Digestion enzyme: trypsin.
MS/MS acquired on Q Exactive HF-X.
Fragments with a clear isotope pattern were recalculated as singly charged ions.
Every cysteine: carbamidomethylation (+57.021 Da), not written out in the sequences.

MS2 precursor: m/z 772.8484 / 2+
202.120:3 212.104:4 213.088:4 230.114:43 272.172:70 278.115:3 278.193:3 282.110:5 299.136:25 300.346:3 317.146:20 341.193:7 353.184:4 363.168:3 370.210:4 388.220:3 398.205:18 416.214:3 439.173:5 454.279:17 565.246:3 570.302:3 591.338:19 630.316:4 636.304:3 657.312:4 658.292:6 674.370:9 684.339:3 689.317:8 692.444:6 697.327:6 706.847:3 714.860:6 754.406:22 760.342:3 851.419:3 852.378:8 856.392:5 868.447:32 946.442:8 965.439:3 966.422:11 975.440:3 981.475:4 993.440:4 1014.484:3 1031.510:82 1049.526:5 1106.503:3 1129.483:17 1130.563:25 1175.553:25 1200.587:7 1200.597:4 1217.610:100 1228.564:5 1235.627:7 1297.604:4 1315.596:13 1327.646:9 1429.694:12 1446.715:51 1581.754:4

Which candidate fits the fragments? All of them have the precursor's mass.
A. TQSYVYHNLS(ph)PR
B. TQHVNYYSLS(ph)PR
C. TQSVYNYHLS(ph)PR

C. In terms of matched b and y ions, the counts are 9 for A, 6 for B and 15 for C.

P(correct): 99%
Marked peaks:
y10-H3PO4 1217.61
y8-H3PO4 1031.51
y2 272.17
b2 230.11
y7-H3PO4 868.45
b3-H2O 299.14
b10-H3PO4 1175.55
y9-H3PO4 1130.56
y6-H3PO4 754.41
b3 317.15
y5-H3PO4 591.34
b4-H2O 398.21
y4-H3PO4 454.28
y8 1129.48
y10 1315.60
y7 966.42
y5 689.32
y6 852.38
y3-H3PO4 341.19
y10++ 658.29
y9 1228.56
b7 856.39
y3 439.17
b2-H2O 212.10
b8 993.44
b2-NH3 213.09
y8++ 565.25
b4 416.21
internal-YN 278.12
a2 202.12
b8-H2O 975.44
a4 388.22